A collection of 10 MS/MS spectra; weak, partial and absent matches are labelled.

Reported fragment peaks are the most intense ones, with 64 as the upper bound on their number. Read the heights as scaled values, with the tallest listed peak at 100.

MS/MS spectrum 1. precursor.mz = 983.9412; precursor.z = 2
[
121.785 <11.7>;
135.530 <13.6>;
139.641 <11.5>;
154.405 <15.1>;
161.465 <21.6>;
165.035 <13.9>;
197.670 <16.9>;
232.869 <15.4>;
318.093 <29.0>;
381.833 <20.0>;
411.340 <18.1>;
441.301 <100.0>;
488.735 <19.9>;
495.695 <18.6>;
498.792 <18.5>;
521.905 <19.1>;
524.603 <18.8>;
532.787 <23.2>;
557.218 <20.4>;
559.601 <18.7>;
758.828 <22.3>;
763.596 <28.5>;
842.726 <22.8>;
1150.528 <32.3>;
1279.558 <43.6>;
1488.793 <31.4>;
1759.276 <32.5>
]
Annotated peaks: y10+ (1150.53), y11+ (1279.56), b3+ (318.09)
First choice: SDDIGTVETIESEEEGTR - weak

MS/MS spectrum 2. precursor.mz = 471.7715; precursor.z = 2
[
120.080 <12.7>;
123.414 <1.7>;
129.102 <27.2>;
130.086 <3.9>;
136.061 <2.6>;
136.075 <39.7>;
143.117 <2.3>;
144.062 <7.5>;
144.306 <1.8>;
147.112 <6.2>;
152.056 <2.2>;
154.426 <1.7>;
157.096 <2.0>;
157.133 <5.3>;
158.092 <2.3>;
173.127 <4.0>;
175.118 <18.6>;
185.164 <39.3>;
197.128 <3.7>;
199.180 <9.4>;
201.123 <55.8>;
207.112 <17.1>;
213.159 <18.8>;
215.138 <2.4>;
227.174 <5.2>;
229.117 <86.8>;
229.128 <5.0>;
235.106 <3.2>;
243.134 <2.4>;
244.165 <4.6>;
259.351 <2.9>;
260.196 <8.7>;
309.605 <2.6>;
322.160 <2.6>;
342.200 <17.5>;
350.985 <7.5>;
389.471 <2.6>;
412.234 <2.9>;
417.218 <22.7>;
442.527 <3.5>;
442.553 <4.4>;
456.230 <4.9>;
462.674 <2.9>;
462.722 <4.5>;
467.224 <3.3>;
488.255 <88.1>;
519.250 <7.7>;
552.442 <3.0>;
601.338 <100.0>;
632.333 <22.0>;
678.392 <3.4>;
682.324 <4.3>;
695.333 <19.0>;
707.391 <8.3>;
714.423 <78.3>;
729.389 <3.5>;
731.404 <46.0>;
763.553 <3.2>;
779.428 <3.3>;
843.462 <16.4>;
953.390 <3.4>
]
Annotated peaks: y1+ (175.12), y4+ (417.22), y5+ (488.26), y6+ (601.34), y7+ (714.42), y8+ (843.46), b2+ (229.12), b3+ (342.20), y1-NH3+ (158.09), y2-NH3+ (229.13), a2+ (201.12), internal-IL-CO (199.18), internal-EI-CO (215.14), internal-IL (227.17), internal-EI (243.13)
First choice: VEILAGNAR - very strong
Modifications: none
Formula: C40H71N13O13

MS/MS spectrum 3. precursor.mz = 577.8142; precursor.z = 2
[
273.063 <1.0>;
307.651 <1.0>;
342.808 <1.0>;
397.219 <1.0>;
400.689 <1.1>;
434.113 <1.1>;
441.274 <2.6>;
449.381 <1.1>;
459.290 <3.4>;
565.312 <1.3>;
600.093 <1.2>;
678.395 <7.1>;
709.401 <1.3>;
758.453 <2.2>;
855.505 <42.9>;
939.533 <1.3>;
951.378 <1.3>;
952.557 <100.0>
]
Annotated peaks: y4+ (459.29), y6+ (758.45), y7+ (855.51), y8+ (952.56), internal-PPWIA (565.31), internal-PPWIAI (678.40), internal-PWIAIQ (709.40)
First choice: DSPPWIAIQK - strong
Modifications: none
Formula: C54H83N13O15

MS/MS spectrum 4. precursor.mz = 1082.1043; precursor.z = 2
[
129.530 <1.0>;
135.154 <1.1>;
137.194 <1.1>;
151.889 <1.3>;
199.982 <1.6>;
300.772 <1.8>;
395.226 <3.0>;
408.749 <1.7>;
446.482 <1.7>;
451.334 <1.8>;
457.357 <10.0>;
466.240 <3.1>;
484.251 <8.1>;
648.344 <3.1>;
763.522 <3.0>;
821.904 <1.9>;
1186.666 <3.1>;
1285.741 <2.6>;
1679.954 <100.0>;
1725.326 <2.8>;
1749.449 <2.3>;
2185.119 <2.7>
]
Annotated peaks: y12+ (1186.67), y13+ (1285.74), y17+ (1679.95), b5+ (484.25), b5-H2O+ (466.24), internal-PPSI (395.23)
First choice: QLGGQPPSIVSGAADEILAVLK - weak

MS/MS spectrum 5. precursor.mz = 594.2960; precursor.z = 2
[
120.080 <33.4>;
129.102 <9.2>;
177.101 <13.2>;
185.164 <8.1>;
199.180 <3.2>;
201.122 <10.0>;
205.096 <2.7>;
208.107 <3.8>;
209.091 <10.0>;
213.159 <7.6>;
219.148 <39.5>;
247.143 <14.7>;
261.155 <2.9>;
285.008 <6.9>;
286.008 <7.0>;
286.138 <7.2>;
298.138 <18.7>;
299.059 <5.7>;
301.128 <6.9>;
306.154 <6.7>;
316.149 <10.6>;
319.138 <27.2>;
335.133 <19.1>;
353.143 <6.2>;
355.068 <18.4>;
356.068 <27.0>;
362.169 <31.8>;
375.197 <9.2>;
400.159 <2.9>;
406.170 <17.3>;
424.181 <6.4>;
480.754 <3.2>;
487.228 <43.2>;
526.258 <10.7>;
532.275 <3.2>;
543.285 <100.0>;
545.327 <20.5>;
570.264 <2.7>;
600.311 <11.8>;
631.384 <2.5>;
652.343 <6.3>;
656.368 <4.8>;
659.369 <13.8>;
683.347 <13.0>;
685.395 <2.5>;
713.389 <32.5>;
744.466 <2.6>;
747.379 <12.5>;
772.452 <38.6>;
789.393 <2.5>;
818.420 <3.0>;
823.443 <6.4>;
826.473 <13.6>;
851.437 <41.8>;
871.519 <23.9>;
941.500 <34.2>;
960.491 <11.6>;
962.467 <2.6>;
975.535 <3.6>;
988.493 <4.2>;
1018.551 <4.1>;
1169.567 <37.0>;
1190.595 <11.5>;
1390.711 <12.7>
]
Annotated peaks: y2+ (319.14), y4+ (487.23), y5+ (600.31), y6+ (747.38), y7+ (818.42), y9+ (962.47), y2-H2O+ (301.13), b2-H2O+ (208.11), b2-NH3+ (209.09), b4-NH3+ (353.14), b5-NH3+ (424.18), b6-H2O+ (570.26), b7-H2O+ (683.35), b9-H2O+ (851.44), b10-H2O+ (988.49), internal-PAH (306.15), immonium F (120.08)
First choice: QPGSAFLPAHY - very strong
Modifications: none
Formula: C56H78N14O15

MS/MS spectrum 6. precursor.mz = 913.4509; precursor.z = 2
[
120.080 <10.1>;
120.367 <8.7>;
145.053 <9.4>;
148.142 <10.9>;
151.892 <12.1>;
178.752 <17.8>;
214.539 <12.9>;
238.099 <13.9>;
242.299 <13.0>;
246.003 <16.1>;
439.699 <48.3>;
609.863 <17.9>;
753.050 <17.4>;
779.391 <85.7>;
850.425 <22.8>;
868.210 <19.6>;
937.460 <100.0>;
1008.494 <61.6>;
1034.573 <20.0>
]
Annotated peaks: y7+ (779.39), y8+ (850.43), y9+ (937.46), y10+ (1008.49), immonium F (120.08)
First choice: FLSNNELASASTDSTLR - strong
Modifications: none
Formula: C76H124N22O30

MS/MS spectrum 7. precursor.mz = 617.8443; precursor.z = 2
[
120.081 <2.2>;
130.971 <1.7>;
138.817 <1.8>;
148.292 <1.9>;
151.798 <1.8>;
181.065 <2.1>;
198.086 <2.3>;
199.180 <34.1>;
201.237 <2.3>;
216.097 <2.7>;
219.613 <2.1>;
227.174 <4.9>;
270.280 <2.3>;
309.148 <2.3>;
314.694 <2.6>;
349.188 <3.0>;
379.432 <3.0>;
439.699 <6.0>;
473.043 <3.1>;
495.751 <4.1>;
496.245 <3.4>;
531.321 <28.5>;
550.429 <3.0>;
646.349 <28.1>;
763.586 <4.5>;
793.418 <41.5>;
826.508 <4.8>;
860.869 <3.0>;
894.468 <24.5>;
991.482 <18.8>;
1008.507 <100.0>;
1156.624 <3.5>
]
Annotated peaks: y5+ (531.32), y6+ (646.35), y7+ (793.42), y8+ (894.47), y9+ (1008.51), b2+ (227.17), y9-NH3+ (991.48), y9-H2O++ (495.75), y9-NH3++ (496.25), a2+ (199.18), internal-NT-H2O (198.09), internal-NT (216.10), immonium F (120.08)
First choice: LINTFDGSIVR - very strong
Modifications: none
Formula: C55H91N15O17

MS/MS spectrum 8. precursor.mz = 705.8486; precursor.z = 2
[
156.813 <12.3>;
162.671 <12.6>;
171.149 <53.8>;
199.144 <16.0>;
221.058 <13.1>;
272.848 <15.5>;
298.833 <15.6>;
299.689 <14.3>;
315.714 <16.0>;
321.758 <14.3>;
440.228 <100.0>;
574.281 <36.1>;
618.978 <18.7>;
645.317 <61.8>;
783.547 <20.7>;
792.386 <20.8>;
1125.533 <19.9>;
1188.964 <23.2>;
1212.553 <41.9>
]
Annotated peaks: y6+ (574.28), y7+ (645.32), y8+ (792.39), y12+ (1212.55), b2+ (199.14), a2+ (171.15)
First choice: VVSGFEFAGPSDAK - strong
Modifications: none
Formula: C64H95N15O21

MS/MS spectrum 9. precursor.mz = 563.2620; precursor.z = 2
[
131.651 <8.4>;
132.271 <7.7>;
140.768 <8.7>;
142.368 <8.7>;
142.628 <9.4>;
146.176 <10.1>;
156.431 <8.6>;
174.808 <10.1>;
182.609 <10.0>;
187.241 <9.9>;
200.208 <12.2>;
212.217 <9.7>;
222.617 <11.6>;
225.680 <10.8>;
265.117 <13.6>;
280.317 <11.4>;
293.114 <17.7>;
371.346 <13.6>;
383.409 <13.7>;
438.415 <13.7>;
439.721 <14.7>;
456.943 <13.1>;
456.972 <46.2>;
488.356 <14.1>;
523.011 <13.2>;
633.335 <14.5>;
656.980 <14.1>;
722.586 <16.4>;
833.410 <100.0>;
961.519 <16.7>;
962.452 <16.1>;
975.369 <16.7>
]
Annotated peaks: y6+ (633.34), y8+ (833.41), y9+ (962.45), b2+ (293.11), a2+ (265.12)
First choice: YEAEGNVTSR - strong
Modifications: none
Formula: C46H72N14O19

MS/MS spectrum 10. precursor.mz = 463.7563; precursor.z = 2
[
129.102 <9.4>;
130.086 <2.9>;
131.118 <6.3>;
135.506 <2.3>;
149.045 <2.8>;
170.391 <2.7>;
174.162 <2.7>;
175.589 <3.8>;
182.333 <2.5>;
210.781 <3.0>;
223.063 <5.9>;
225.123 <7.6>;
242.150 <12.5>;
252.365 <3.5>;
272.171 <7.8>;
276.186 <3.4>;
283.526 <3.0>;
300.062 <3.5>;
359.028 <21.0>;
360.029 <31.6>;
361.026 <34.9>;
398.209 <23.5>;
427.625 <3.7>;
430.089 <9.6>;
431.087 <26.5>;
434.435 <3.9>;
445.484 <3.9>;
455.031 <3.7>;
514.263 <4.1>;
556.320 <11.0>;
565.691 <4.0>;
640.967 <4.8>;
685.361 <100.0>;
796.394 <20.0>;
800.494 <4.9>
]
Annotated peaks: y2+ (272.17), y5+ (556.32), y6+ (685.36), b2+ (242.15), y7-NH3+ (796.39), y7-H2O++ (398.21), b2-NH3+ (225.12)
First choice: LQEGLNPR - strong
Modifications: none
Formula: C39H67N13O13

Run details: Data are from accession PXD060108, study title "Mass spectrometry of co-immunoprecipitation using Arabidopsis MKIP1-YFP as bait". The sample material stems from Arabidopsis thaliana. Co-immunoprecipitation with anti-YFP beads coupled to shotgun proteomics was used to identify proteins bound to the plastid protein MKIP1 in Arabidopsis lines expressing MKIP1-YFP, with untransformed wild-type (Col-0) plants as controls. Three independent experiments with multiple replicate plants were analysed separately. Soluble leaf proteins immunoprecipitated with anti-YFP µMACS beads; TCA precipitation, microwave trypsin digestion, optional Phoenix cleanup; nanoAcquity C18 90-min gradient, Q Exactive DDA top12 HCD; MaxQuant. Protein cleavage by trypsin. Measurements were performed with Q Exactive as the instrument. Where isotope peaks gave a fragment's charge, it was converted to its singly charged m/z.